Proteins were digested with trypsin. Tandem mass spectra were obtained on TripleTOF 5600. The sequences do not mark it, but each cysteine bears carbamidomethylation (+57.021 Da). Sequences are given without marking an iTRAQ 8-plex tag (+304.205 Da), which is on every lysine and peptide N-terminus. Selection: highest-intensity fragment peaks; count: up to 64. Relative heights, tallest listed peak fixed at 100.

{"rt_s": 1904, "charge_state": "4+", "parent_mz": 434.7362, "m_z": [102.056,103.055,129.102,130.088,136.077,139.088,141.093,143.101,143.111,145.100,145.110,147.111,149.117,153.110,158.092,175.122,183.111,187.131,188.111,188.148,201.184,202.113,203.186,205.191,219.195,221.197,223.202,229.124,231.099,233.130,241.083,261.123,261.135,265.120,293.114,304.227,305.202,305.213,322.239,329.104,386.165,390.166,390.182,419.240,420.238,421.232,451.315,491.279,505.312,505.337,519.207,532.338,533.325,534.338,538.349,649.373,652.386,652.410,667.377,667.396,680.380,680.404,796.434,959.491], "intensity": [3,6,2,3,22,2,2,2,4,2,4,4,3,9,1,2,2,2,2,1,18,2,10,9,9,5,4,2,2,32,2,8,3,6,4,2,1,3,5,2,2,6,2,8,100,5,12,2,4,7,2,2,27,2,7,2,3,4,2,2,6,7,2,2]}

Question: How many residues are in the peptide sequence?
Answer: Length: 9 residues.

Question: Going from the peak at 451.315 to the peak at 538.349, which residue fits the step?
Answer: It works out to 87.034, which fits serine (S) (residue mass 87.032).

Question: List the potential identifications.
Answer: DLFPYEESK 0.99

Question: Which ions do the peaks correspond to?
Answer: [(102.056, "Imm-E"), (136.077, "Imm-Y"), (261.123, "int. PY"), (265.120, "int. YE-CO"), (293.114, "int. YE"), (305.213, "intact tag"), (390.166, "int. PYE"), (420.238, "b(1)"), (451.315, "y(1)"), (505.337, "a(2)"), (519.207, "int. PYEE"), (533.325, "b(2)"), (538.349, "y(2)"), (649.373, "y(3)-H2O"), (652.386, "a(3)"), (667.396, "y(3)"), (680.404, "b(3)"), (796.434, "y(4)"), (959.491, "y(5)")]

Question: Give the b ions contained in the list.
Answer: b1, b2 and b3.